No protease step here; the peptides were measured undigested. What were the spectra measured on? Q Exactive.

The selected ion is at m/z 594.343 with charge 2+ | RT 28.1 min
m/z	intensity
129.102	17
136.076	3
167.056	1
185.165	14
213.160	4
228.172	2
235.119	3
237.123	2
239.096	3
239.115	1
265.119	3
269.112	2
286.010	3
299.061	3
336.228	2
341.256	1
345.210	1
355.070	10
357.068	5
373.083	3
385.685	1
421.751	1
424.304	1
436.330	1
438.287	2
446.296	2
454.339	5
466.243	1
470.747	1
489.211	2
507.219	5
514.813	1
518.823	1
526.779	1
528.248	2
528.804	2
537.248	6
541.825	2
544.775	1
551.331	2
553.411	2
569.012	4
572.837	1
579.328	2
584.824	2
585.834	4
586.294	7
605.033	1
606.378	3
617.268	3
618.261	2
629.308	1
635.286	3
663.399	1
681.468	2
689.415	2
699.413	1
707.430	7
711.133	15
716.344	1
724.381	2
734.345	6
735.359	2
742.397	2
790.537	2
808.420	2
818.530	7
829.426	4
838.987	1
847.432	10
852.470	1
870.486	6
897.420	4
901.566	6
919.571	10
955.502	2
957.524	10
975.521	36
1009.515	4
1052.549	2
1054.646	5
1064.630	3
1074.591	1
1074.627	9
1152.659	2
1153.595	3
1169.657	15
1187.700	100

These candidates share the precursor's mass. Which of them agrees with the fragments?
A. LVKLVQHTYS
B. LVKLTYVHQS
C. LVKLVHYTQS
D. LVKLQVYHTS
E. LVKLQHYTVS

LVKLVQHTYS, option A.

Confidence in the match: 99%
Ions assigned: {"269.112": "y2", "507.219": "y4", "635.286": "y5", "734.345": "y6", "847.432": "y7", "975.521": "y8", "1074.591": "y9", "213.160": "b2", "341.256": "b3", "454.339": "b4", "553.411": "b5", "681.468": "b6", "818.530": "b7", "919.571": "b8", "541.825": "b9²⁺", "489.211": "y4-H2O", "617.268": "y5-H2O", "618.261": "y5-NH3", "716.344": "y6-H2O", "829.426": "y7-H2O", "957.524": "y8-H2O", "528.804": "y9-H2O²⁺", "436.330": "b4-H2O", "901.566": "b8-H2O", "1064.630": "b9-H2O", "185.165": "a2", "585.834": "p-NH3²⁺", "466.243": "int. VQHT", "136.076": "imm(Y)"}